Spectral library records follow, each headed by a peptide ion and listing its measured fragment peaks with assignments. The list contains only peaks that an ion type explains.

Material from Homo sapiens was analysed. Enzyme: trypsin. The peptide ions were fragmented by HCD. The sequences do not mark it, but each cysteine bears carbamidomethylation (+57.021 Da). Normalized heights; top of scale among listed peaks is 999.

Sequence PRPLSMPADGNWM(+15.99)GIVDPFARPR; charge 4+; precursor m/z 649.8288
m/z 141.103 intensidad 56 int. PA-CO
m/z 159.092 intensidad 110 W immonium
m/z 169.097 intensidad 54 int. PA
m/z 175.119 intensidad 34 y_1
m/z 183.150 intensidad 51 int. PL-CO
m/z 211.145 intensidad 42 int. PL
m/z 254.162 intensidad 201 b_2
m/z 272.173 intensidad 50 y_2
m/z 284.125 intensidad 105 int. PAD
m/z 341.689 intensidad 51 b_6^2
m/z 372.220 intensidad 999 y_6^2
m/z 390.216 intensidad 53 b_7^2
m/z 455.189 intensidad 45 int. PADGN
m/z 464.299 intensidad 43 b_4
m/z 479.268 intensidad 56 y_8^2
m/z 487.589 intensidad 43 y_12^3
m/z 533.321 intensidad 224 b_5-H2O
m/z 535.812 intensidad 40 y_9^2
m/z 551.332 intensidad 309 b_5
m/z 564.321 intensidad 281 y_10^2
m/z 568.782 intensidad 38 b_11^2
m/z 605.839 intensidad 76 y_11-CH4SO^2
m/z 637.839 intensidad 188 y_11^2
m/z 638.981 intensidad 172 y_17^3
m/z 645.574 intensidad 84 precursor-NH3^4
m/z 645.821 intensidad 38 precursor-NH3^4 iso1
m/z 654.381 intensidad 152 a_6
m/z 664.363 intensidad 36 b_6-H2O
m/z 682.372 intensidad 853 b_6
m/z 698.880 intensidad 42 y_12-CH4SO^2
m/z 726.413 intensidad 46 y_6-NH3
m/z 730.877 intensidad 110 y_12^2
m/z 743.432 intensidad 443 y_6
m/z 816.418 intensidad 76 y_14^2
m/z 850.464 intensidad 85 b_8
m/z 873.925 intensidad 135 y_15^2
m/z 909.443 intensidad 56 y_16^2
m/z 918.928 intensidad 52 b_17-NH3^2
m/z 925.969 intensidad 47 y_17-CH4SO^2
m/z 927.444 intensidad 63 b_17^2
m/z 957.968 intensidad 101 y_17^2
m/z 965.494 intensidad 108 b_9
m/z 1022.511 intensidad 68 b_10
m/z 1136.558 intensidad 118 b_11
Chance of being right: 0.99

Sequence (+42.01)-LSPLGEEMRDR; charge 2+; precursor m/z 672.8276
m/z 112.086 intensidad 30 R-NH3 immonium
m/z 128.106 intensidad 253 a_1
m/z 175.118 intensidad 364 y_1
m/z 215.138 intensidad 189 a_2
m/z 225.122 intensidad 176 b_2-H2O
m/z 243.133 intensidad 151 b_2
m/z 290.143 intensidad 33 y_2
m/z 322.178 intensidad 51 b_3-H2O
m/z 353.668 intensidad 41 y_5^2
m/z 397.205 intensidad 39 int. PLGE
m/z 446.696 intensidad 35 y_7^2
m/z 542.756 intensidad 36 y_9-H2O^2
m/z 543.253 intensidad 237 y_9-NH3^2
m/z 551.766 intensidad 809 y_9^2
m/z 577.287 intensidad 81 y_4
m/z 586.765 intensidad 54 y_10-NH3^2
m/z 595.281 intensidad 275 y_10^2
m/z 663.823 intensidad 999 precursor-H2O^2
m/z 706.325 intensidad 33 y_5
m/z 875.362 intensidad 140 y_7-NH3
m/z 892.383 intensidad 93 y_7
m/z 988.447 intensidad 44 y_8-NH3
m/z 1005.478 intensidad 58 y_8
m/z 1084.513 intensidad 55 y_9-H2O
m/z 1085.497 intensidad 237 y_9-NH3
m/z 1102.524 intensidad 273 y_9
m/z 1170.535 intensidad 265 b_10
m/z 1189.551 intensidad 97 y_10
Chance of being right: 0.99

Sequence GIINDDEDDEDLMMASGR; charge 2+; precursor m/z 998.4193
m/z 143.118 intensidad 329 a_2
m/z 171.113 intensidad 303 b_2
m/z 175.120 intensidad 95 y_1
m/z 200.140 intensidad 25 int. IN-CO
m/z 228.135 intensidad 286 int. IN
m/z 230.078 intensidad 149 int. ND
m/z 232.141 intensidad 283 y_2
m/z 266.186 intensidad 28 b_3-H2O
m/z 284.197 intensidad 231 b_3
m/z 319.173 intensidad 788 y_3
m/z 343.162 intensidad 187 int. IND
m/z 345.104 intensidad 106 int. NDD
m/z 390.210 intensidad 999 y_4
m/z 398.239 intensidad 32 b_4
m/z 458.190 intensidad 108 int. INDD
m/z 474.148 intensidad 51 int. NDDE
m/z 475.135 intensidad 34 int. DDED
m/z 496.238 intensidad 25 b_5-NH3
m/z 521.251 intensidad 986 y_5
m/z 611.268 intensidad 34 b_6-NH3
m/z 652.292 intensidad 926 y_6
m/z 739.326 intensidad 34 b_7-H2O
m/z 765.378 intensidad 597 y_7
m/z 880.400 intensidad 438 y_8
m/z 904.352 intensidad 36 y_16-H2O^2
m/z 991.442 intensidad 53 y_9-H2O
m/z 1009.453 intensidad 339 y_9
m/z 1124.471 intensidad 490 y_10
m/z 1231.457 intensidad 42 b_11
m/z 1239.502 intensidad 775 y_11
m/z 1350.520 intensidad 40 y_12-H2O
m/z 1368.540 intensidad 496 y_12
m/z 1483.574 intensidad 454 y_13
m/z 1598.599 intensidad 505 y_14
m/z 1695.626 intensidad 115 y_15-NH3
m/z 1712.651 intensidad 657 y_15
m/z 1825.730 intensidad 90 y_16
Chance of being right: 0.99